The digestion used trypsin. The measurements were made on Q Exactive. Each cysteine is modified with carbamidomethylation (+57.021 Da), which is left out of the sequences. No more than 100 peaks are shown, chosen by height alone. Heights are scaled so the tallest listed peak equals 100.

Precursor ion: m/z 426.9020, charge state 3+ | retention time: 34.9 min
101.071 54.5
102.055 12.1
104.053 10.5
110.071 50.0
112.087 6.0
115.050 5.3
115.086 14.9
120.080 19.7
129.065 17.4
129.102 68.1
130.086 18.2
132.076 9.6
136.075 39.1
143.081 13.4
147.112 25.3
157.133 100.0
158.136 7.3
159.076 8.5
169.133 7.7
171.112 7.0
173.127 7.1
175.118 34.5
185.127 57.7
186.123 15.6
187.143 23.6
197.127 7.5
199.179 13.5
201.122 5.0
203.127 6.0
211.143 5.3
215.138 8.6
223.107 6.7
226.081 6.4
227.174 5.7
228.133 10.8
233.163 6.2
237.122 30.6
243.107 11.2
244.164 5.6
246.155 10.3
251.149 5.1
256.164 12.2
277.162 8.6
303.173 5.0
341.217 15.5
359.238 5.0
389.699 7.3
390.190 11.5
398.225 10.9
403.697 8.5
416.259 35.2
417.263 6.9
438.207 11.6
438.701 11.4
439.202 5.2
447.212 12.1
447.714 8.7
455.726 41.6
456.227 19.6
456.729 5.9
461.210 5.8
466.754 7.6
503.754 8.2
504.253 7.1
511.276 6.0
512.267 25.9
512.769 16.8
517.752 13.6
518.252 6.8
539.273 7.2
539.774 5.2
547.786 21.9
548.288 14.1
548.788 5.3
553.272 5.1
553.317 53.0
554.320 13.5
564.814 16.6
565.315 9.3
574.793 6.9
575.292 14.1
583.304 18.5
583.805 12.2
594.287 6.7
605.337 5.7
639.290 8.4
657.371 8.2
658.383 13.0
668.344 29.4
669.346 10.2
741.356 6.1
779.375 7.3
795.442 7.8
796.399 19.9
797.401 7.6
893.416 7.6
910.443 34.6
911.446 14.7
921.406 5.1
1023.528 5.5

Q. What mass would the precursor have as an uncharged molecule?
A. The expression (m/z − 1.00728) × 3 evaluates to 1277.684 Da.

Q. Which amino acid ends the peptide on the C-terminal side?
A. R (arginine).

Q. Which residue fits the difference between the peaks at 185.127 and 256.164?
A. The gap amounts to 71.037; the matching residue is alanine (A) at residue mass 71.037.

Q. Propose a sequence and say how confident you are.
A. {"IAALNQDHGLAR": "confident, 99%"}

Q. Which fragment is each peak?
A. 175.118 -> y1+ +R, 246.155 -> y2+ +A, 359.238 -> y3+ +L, 416.259 -> y4+ +G, 553.317 -> y5+ +H, 277.162 -> y5++, 668.344 -> y6+ +D, 796.399 -> y7+ +Q, 910.443 -> y8+ +N, 455.726 -> y8++, 1023.528 -> y9+ +L, 512.267 -> y9++, 547.786 -> y10++ +A, 583.304 -> y11++ +A, 185.127 -> b2+ +IA, 256.164 -> b3+ +A, 779.375 -> y7-NH3+, 389.699 -> y7-H2O++, 390.190 -> y7-NH3++, 893.416 -> y8-NH3+, 447.212 -> y8-NH3++, 503.754 -> y9-NH3++, 539.273 -> y10-NH3++, 574.793 -> y11-NH3++, 157.133 -> a2+, 115.086 -> int AA-CO, 143.081 -> int AA, 171.112 -> int GL, 228.133 -> int LN, 243.107 -> int NQ, 101.071 -> imm. Q, 110.071 -> imm. H, 112.087 -> imm. R-NH3, 158.136 -> a2+ isotope, 417.263 -> y4+ isotope, 447.714 -> y8-NH3++ isotope, 456.227 -> y8++ isotope, 456.729 -> y8++ 2nd isotope, 504.253 -> y9-NH3++ isotope, 512.769 -> y9++ isotope, 539.774 -> y10-NH3++ isotope, 548.288 -> y10++ isotope, 548.788 -> y10++ 2nd isotope, 554.320 -> y5+ isotope, 583.805 -> y11++ isotope, 669.346 -> y6+ isotope, 797.401 -> y7+ isotope, 911.446 -> y8+ isotope

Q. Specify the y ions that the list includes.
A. y1, y2, y3, y4, y5, y6, y7, y8, y9, y10 and y11.

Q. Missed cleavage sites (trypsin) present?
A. Zero missed sites.